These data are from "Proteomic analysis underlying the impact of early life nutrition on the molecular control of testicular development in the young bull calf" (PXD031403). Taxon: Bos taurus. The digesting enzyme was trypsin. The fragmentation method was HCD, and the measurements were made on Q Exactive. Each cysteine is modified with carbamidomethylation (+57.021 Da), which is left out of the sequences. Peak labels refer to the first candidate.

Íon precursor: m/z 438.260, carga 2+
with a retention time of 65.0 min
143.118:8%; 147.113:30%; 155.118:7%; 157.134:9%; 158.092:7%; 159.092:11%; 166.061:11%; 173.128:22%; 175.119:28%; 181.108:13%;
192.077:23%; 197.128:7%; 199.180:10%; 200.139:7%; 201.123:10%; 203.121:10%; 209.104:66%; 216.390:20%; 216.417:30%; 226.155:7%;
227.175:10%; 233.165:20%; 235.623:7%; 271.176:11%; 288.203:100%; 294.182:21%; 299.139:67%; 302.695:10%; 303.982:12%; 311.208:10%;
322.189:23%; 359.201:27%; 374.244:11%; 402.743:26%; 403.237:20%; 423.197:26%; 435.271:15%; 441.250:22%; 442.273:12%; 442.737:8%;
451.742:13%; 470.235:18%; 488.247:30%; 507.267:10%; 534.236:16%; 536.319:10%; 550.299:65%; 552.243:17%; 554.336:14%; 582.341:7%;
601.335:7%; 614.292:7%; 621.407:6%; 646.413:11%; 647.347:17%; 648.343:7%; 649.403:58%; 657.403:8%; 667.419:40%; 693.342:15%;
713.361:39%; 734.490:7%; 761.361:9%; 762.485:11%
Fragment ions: 147.11 y(1) +K, 294.18 y(2) +F, 441.25 y(3) +F, 554.34 y(4) +I, 667.42 y(5) +L, 402.74 y(6)^2 +H, 209.10 b(2) +AH, 322.19 b(3) +L, 435.27 b(4) +I, 582.34 b(5) +F, 181.11 a(2), 374.24 int(LIF)
Call: AHLIFFK [very strong, 99%]
Formula: C45H66N10O8
Calculated monoisotopic mass: 874.5065 Da
Share of listed intensity explained: 23%
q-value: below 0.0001
Species: Bos taurus